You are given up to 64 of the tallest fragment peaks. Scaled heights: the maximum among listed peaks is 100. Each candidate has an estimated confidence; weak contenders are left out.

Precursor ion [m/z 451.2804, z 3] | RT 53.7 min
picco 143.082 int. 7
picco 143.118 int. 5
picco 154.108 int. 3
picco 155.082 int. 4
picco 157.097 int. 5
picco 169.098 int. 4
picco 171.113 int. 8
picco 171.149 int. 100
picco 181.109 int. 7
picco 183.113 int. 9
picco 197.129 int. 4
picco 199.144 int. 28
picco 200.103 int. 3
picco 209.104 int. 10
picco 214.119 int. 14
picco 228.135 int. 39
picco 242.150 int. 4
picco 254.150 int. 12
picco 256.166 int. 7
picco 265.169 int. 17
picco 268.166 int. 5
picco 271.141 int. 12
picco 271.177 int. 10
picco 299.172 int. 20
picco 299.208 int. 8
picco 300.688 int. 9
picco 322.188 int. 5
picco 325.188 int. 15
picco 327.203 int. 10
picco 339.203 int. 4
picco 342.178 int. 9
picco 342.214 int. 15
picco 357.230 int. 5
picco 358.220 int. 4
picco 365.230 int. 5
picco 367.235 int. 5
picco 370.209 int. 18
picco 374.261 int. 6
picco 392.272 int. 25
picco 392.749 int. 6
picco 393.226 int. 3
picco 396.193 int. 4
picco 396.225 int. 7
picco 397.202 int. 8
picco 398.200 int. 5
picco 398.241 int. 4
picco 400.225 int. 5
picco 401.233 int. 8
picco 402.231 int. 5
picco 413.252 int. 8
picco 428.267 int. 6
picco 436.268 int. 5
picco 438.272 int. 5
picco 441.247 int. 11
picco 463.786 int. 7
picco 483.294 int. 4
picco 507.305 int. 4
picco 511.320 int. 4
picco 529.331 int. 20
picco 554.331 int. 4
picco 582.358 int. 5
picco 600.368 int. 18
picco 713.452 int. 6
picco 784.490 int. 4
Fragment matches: 171.149 -> a2, 199.144 -> b2, 228.135 -> internal VAG, 242.150 -> internal ALG, 299.172 -> internal AGVA, 299.208 -> a4, 327.203 -> b4, 428.267 -> y6^2+, 463.786 -> y7^2+
Likeliest peptide: VVAGVATALGHK(tmt), 35%
Observed mass: 1350.819 Da

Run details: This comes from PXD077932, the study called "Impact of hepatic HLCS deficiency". The sample material stems from Mus musculus. Conditions of this sample: run type: fraction series; material: liver; genotype: Hlcs floxed; time: 24 h fasted; tmt mix: eGFP-injected control and iCre-injected Hlcs liver knockout; fraction: 13. The enzyme used for digestion was trypsin. Instrument: Orbitrap Fusion Lumos; fragmentation: HCD.